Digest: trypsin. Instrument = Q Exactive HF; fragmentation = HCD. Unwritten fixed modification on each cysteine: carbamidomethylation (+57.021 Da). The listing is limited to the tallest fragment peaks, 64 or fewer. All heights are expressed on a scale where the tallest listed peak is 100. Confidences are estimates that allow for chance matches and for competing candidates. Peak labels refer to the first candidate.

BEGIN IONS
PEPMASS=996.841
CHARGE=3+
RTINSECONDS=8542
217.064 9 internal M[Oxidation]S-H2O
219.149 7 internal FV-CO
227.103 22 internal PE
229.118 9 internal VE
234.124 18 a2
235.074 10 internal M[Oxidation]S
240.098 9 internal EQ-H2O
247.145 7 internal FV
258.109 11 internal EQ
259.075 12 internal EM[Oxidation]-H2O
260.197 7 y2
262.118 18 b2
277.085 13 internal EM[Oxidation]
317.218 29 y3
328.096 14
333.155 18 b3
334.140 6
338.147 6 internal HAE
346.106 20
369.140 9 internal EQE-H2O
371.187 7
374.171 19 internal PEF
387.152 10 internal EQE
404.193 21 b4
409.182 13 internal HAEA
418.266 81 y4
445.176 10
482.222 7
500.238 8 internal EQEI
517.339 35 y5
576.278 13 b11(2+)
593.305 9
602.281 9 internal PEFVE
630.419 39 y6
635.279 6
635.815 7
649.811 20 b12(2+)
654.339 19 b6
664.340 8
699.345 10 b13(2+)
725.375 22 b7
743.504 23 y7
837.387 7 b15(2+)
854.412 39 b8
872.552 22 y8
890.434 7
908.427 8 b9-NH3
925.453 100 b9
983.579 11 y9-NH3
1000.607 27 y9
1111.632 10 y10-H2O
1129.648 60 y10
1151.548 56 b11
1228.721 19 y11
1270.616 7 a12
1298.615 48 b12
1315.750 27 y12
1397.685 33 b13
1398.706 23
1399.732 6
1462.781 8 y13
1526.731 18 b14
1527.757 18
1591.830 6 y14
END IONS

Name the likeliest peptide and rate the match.
NFAAIHAEAPEFVEM[Oxidation]SVEQEILVTGIK, 0.99

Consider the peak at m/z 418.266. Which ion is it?
m/z 418.266, ion y4, the last 4 residues (TGIK), charge 1+.